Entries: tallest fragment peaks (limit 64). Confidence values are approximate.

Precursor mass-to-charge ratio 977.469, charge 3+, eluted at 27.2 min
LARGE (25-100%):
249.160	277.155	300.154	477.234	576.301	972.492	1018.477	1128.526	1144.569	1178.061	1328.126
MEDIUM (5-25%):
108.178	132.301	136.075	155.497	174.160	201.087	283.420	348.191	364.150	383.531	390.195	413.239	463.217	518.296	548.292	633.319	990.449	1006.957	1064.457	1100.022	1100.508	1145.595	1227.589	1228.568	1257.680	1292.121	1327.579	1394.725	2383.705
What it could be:
- IYAEVVGYGASCDAHHITAPLEDGSGAVK - 0.90
Mods: none; Calculated monoisotopic mass: 2929.3916 Da; Bonds covered: 13 of 28; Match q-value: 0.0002; Taxon: Eubacterium maltosivorans; Observed mass: 2929.385 Da; Order taken from the database: I1-Y2, G9-H15, T18-A19, P20-E22, G24-K29
Matched peaks: 1128.53 y23^2; 1178.06 y24^2; 477.23 b4; 1018.48 y21^2; 972.49 y10; 249.16 a2; 277.16 b2; 576.30 b5; 1144.57 y12; 300.15 internal AEV; 463.22 internal YAEV; 1100.02 y22^2; 1394.73 y14; 1227.59 y25^2; 364.15 internal YAE; 348.19 b3; 1257.68 y13; 1292.12 y26^2; 136.08 imm Y; 633.32 y7; 518.30 y6; 201.09 internal AE

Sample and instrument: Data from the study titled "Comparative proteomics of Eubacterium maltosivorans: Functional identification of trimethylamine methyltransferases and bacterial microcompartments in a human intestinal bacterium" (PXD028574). This one is from Eubacterium maltosivorans. Sample details: material: cells; medium: basal medium with 2.5 g/L peptone and 2.5 g/L yeast extract; time: late exponential phase. For digestion, trypsin was used. The instrument was Orbitrap Exploris 480, and the fragmentation method was HCD.